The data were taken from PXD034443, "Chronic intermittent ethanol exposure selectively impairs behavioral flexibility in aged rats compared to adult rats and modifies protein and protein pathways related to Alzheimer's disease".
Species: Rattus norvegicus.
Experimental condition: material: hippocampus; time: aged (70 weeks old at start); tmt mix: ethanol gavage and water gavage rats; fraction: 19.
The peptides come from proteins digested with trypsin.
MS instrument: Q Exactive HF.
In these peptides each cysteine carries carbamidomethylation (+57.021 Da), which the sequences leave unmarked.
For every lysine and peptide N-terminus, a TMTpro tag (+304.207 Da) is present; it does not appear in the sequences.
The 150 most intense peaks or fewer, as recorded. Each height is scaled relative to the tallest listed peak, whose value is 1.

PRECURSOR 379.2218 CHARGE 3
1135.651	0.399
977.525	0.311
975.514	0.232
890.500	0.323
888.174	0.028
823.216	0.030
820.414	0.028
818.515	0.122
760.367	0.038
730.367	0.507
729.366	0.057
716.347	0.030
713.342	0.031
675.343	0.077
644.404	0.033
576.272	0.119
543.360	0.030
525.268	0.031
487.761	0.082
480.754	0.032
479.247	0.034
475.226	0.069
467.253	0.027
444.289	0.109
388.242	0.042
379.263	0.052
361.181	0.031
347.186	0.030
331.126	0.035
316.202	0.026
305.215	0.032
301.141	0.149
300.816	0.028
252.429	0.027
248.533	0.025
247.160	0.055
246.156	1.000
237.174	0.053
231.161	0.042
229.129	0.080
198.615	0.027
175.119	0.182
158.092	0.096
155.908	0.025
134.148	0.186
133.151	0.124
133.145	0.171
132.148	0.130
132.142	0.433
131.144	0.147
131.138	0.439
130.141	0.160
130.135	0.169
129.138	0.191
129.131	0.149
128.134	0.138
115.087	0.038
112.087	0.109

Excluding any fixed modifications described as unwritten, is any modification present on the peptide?
Nope.

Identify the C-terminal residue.
Arginine, R.

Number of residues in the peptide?
It contains 7 residues.

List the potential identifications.
* RVTNDAR (0.99)

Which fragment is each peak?
246.156 y2, 131.138 reporter ion, 132.142 reporter ion, 1135.651 prec, 890.500 b5, 129.138 reporter ion, 134.148 reporter ion, 175.119 y1, 133.145 reporter ion, 130.135 reporter ion, 130.141 reporter ion, 129.131 reporter ion, 131.144 reporter ion, 128.134 reporter ion, 132.148 reporter ion, 133.151 reporter ion, 576.272 y5, 112.087 immonium R-NH3, 158.092 y1-NH3, 229.129 y2-NH3, 675.343 y6, 475.226 y4, 247.160 y2 13C, 231.161 b1^2, 388.242 b4^2, 331.126 int(TND), 644.404 b3-NH3, 305.215 intact tag, 361.181 y3, 543.360 b2-NH3

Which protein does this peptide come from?
Synaptosomal-associated protein 25 (Snap25, P60881), residues 136 to 142.

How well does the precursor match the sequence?
The calculated m/z comes out at 379.2216, for an error of +0.5 ppm.